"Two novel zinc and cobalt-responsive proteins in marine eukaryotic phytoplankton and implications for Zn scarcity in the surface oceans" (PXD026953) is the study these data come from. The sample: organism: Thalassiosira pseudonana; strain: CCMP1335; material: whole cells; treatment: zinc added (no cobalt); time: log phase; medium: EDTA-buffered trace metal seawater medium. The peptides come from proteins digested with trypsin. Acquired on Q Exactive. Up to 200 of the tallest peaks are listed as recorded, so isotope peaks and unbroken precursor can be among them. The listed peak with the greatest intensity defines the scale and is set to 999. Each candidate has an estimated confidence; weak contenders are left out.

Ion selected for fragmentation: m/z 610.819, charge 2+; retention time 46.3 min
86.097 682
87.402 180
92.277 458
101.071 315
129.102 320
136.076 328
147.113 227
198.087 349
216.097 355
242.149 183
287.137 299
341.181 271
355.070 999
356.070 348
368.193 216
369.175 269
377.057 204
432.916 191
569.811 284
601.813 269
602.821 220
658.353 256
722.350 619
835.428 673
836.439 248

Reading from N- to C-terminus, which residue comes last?
Residue: lysine (K).

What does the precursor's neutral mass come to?
1219.623 Da, found by subtracting 1.00728 from the m/z and multiplying the difference by 2.

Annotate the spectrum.
Imm-L/I at 86.097, a1 at 101.071, y1-H2O at 129.102, y1 at 147.113, b2-H2O at 198.087, b2 at 216.097, b3 at 287.137, b4-H2O at 368.193, b4-NH3 at 369.175, precursor-H2O^2 at 601.813, y6-CH4SO at 658.353, y6 at 722.350, y7 at 835.428

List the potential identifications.
QSAVIINNM(+15.99)SK
Confidence in the match: 99%

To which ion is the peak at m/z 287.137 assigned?
m/z 287.137 is labelled b3, which refers to the first 3 residues (QSA), charge 1+.

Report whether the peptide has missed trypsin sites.
Missed sites: 0.